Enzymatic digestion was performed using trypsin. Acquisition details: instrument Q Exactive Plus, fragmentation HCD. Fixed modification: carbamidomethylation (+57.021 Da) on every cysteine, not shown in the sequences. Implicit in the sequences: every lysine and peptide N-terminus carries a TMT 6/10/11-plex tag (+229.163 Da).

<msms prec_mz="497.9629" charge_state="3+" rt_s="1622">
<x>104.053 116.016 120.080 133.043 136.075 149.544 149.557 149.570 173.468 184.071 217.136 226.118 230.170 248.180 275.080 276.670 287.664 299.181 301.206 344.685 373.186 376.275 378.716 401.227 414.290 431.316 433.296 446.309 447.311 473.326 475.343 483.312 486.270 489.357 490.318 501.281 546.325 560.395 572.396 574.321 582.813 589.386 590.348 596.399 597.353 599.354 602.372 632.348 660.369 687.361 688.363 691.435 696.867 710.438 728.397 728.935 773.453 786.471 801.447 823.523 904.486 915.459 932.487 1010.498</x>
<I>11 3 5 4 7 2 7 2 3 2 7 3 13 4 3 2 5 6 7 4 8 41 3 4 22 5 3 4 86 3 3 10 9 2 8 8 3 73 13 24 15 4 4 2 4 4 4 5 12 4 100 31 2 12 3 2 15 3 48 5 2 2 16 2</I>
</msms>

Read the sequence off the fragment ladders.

The precursor sits at m/z 497.9629 with charge 3+, so the neutral mass is 1490.867 Da.

From a start of water plus a proton (19.018), the y ions read from the C-terminal end:
y1 376.275: +357.257 = K(+229.16)
y2 447.311: +71.036 = A
y3 560.395: +113.084 = L/I
y4 691.435: +131.040 = M
Subtracting the last y ion from MH+: 800.44 = a stretch of undetermined residues

b ions in order from the N-terminus, measured from a proton (1.007):
b1 301.206: +300.199 = A with the terminal +229.16
b2 414.290: +113.084 = L/I
b3 574.321: +160.031 = C(+57.02)
b4 688.363: +114.042 = N
b5 801.447: +113.084 = L/I
b6 932.487: +131.040 = M
MH+ minus water minus the last b ion: 541.38 = a stretch of undetermined residues

The peptide ALCNLMIAK is the match, with a theoretical mass of 1490.872 Da. Note that the steps do not separate L from I.

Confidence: 0.99
What each peak is:
* 104.05 = M immonium
* 133.04 = C(cam) immonium
* 230.17 = whole tag
* 275.08 = int(CN)
* 301.21 = b1
* 376.28 = y1
* 414.29 = b2
* 447.31 = y2
* 546.33 = a3
* 560.40 = y3
* 574.32 = b3
* 660.37 = a4
* 688.36 = b4
* 691.44 = y4
* 773.45 = a5
* 801.45 = b5
* 904.49 = a6
* 915.46 = b6-NH3
* 932.49 = b6